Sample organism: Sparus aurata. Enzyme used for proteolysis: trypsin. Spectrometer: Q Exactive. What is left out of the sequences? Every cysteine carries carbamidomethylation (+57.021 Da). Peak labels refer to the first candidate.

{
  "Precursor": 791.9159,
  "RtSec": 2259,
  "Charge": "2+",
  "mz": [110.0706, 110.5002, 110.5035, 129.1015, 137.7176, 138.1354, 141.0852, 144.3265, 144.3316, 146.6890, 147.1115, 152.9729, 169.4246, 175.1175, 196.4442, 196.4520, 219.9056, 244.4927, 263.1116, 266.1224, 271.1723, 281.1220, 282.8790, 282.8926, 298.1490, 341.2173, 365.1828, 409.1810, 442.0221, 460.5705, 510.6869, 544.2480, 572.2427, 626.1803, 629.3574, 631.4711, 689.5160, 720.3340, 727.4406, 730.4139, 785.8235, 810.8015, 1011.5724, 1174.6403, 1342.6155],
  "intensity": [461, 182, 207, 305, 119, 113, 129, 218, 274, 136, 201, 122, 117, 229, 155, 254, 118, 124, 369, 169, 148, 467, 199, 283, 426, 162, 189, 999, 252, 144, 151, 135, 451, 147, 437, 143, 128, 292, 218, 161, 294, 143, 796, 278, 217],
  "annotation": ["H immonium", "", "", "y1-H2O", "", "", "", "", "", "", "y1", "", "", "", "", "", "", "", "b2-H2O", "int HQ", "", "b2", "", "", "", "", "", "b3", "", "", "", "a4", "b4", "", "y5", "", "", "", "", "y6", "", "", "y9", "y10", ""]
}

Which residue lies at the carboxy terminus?
Residue: lysine (K).

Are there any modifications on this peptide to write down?
Yes; acetylation on the N-terminus.

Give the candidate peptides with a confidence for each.
* (ac)-THQYPALTPEQKK - 99%

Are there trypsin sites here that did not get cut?
It contains 1, located after K12.

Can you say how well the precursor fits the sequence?
Theoretical m/z = 791.9148, thus error = +1.4 ppm.

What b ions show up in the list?
b2, b3 and b4.